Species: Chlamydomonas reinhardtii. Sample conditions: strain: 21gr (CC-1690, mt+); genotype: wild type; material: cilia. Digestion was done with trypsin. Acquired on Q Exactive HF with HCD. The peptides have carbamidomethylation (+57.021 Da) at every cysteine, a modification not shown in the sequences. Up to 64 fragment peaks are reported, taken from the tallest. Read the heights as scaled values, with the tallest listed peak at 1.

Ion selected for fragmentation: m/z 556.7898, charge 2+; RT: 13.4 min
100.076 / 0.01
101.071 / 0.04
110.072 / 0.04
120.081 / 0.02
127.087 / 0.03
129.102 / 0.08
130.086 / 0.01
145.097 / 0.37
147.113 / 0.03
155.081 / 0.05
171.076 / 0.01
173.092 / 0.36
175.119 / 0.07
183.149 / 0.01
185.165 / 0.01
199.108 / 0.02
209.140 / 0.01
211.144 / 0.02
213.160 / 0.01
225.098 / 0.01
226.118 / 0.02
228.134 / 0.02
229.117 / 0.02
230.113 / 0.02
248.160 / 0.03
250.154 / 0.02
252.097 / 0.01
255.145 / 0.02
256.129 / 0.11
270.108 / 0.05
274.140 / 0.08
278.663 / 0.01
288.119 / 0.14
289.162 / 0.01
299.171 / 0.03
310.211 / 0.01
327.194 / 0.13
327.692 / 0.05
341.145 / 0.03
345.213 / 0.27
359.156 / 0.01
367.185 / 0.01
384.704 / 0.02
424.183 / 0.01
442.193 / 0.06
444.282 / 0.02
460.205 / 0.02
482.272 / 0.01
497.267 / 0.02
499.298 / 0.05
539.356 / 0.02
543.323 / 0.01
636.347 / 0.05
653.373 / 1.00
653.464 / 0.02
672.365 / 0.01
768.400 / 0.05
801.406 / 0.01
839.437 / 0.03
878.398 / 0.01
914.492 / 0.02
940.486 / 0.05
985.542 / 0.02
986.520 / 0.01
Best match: TATADPGPLNR (near certain, 99%)
Modified residues: none | Monoisotopic mass: 1111.5622 Da | Precursor error: +2.6 ppm | Source protein: Flagellar associated protein (CHLRE_02g081050v5, A0A2K3E0J7) | Specificity: one end was not made by the enzyme
Identified fragments:
m/z 175.119: y1
m/z 289.162: y2
m/z 499.298: y4
m/z 278.663: y5++
m/z 653.373: y6
m/z 768.400: y7
m/z 384.704: y7++
m/z 839.437: y8
m/z 940.486: y9
m/z 173.092: b2
m/z 274.140: b3
m/z 460.205: b5
m/z 482.272: y4-NH3
m/z 636.347: y6-NH3
m/z 155.081: b2-H2O
m/z 256.129: b3-H2O
m/z 442.193: b5-H2O
m/z 145.097: a2
m/z 183.149: internal PL-CO
m/z 211.144: internal PL
m/z 228.134: internal LN
m/z 270.108: internal DPG
m/z 288.119: internal TAD
m/z 341.145: internal ADPG
m/z 359.156: internal ATAD